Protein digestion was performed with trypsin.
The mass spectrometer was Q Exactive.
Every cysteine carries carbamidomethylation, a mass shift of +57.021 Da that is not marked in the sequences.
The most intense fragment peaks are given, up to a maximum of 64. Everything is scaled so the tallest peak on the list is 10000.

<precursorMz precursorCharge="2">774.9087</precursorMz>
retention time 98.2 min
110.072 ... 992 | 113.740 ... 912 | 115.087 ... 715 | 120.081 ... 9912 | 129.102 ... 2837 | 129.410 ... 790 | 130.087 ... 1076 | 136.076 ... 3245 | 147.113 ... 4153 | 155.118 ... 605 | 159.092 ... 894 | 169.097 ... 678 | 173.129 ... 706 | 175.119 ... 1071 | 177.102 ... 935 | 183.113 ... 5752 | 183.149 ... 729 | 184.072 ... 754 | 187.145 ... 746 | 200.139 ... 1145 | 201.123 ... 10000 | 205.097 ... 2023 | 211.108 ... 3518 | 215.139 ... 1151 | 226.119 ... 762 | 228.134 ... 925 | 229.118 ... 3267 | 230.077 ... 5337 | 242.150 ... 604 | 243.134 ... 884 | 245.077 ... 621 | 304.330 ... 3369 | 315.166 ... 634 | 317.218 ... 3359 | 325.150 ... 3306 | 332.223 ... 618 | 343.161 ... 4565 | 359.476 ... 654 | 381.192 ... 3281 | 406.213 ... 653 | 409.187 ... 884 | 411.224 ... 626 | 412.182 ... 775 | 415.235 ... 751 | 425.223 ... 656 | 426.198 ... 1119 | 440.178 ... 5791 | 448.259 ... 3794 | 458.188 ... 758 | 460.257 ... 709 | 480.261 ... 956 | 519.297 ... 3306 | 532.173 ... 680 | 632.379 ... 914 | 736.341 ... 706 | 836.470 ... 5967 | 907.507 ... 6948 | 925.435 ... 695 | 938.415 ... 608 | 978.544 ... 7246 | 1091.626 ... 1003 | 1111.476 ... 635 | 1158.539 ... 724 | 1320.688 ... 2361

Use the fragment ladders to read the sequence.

Charge 2+ and m/z 774.9087 put the neutral mass of the precursor at 1547.803 Da.

y fragments, read from the C-terminus, starting with one water and one proton (19.018):
y1 147.113: +128.095 = K
y3 317.218: +170.105 = perhaps A + V, or G + L/I (order unknown)
y4 448.259: +131.041 = M
y5 519.297: +71.038 = A
y6 632.379: +113.082 = L/I
y8 836.470: +204.091 = perhaps F + G (order unknown)
y9 907.507: +71.037 = A
y10 978.544: +71.037 = A
y11 1091.626: +113.082 = L/I
y13 1320.688: +229.062 = perhaps D + N (order unknown)
From the final y ion to the whole peptide (MH+): 228.12 = perhaps D + L/I, or E + V (order unknown)

Reading from the N-terminal end, the b series starts at a proton (1.007):
b2 229.118: +228.111 = perhaps D + L/I, or E + V, or M + P (order unknown)
b3 343.161: +114.043 = N
b4 458.188: +115.027 = D

The steps fix [228.111 Da]NDLAA[204.091 Da]LAM[170.105 Da]K, where a mass stands for residues that they leave open. L is written for L/I.

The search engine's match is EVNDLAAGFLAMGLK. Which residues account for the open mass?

228.111 Da is EV, whose residues add up to 228.111.
204.091 Da is GF, whose residues add up to 204.090.
170.105 Da is GL, whose residues add up to 170.106.
Calculated mass 1547.802 Da; observed 1547.803 Da.

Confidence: very strong
Ion assignments: 201.123 a2 | 120.081 F immonium | 978.544 y10 | 907.507 y9 | 836.470 y8 | 440.178 b4-H2O | 230.077 internal ND | 343.161 b3 | 147.113 y1 | 448.259 y4 | 211.108 b2-H2O | 317.218 y3 | 325.150 b3-H2O | 519.297 y5 | 229.118 b2 | 129.102 y1-H2O | 1320.688 y13 | 205.097 internal GF | 130.087 y1-NH3 | 1091.626 y11 | 177.102 internal GF-CO | 632.379 y6 | 458.188 b4 | 315.166 a3